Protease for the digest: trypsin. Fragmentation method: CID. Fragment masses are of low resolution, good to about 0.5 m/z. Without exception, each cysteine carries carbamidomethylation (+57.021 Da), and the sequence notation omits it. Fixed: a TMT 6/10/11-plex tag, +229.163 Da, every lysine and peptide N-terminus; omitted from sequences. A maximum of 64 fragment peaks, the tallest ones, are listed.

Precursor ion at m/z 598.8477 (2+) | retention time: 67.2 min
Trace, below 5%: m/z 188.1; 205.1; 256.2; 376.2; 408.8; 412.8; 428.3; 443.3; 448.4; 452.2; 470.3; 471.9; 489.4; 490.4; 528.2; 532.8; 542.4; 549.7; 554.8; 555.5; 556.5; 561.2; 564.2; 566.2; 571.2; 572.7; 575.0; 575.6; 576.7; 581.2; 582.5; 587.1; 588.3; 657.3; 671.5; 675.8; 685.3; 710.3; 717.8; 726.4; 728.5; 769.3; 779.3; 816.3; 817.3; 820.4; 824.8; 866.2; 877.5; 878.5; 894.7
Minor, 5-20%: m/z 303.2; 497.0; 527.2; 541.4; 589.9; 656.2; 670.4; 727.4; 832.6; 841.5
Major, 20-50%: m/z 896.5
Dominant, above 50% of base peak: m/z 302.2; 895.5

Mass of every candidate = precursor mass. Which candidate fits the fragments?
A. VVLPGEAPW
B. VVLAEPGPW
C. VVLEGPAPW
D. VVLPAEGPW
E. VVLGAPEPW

VVLEGPAPW, labeled C. Matches (b and y ions) = 8 for A, 7 for B, 12 for C, 7 for D and 8 for E.

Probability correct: 99%
Fragment matches:
188.1 y1-NH3
205.1 y1
302.2 y2
452.2 y4-H2O
470.3 y4
527.2 y5
528.2 y5 isotope
541.4 b3
542.4 b3 isotope
589.9 prec-H2O++
656.2 y6
657.3 y6 isotope
670.4 b4
671.5 b4 isotope
727.4 b5
728.5 b5 isotope
877.5 b7-H2O
878.5 b7-H2O isotope
895.5 b7
896.5 b7 isotope